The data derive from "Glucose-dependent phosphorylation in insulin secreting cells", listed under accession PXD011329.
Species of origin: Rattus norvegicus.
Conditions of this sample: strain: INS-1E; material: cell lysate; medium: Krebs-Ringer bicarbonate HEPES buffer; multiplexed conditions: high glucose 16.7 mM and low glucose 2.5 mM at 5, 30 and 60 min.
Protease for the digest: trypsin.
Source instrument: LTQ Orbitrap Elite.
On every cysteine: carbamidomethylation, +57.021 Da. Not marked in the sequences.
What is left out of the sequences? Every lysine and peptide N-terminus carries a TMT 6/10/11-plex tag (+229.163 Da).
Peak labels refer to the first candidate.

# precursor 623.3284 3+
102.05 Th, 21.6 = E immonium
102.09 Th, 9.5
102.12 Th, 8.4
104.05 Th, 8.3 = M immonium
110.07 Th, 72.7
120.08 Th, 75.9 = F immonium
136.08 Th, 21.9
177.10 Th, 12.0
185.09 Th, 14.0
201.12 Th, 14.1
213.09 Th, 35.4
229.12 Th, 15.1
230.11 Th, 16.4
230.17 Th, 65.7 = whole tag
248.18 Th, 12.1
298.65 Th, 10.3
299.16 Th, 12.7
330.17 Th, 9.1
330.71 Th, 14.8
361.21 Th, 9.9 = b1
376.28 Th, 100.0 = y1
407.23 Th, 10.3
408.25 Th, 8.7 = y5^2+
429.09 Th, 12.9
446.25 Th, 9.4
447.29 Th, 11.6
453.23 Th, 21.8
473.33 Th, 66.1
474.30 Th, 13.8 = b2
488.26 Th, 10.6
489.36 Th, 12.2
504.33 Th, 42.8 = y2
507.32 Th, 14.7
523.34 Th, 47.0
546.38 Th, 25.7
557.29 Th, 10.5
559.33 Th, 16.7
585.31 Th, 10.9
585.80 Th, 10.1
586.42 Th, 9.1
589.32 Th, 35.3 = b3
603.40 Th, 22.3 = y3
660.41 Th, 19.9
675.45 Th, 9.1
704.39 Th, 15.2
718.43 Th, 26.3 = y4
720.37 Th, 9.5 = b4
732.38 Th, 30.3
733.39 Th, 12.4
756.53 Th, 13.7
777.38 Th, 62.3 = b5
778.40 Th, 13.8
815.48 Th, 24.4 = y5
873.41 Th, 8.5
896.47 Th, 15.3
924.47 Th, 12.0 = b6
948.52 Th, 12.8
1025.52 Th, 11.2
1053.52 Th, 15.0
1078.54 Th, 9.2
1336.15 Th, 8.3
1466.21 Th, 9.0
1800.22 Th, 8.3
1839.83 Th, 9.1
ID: MIDMGFEPDVQK - firm
Mods: only the fixed ones
Formula: C77[13C]8H136N16[15N]2O24S2
Calculated monoisotopic mass: 1866.9625 Da
Precursor mass error: +0.4 ppm
Protein: Probable ATP-dependent RNA helicase DDX23 (Ddx23, A6KC96)
Protein positions: 553-564
Residues the ladder does not order: none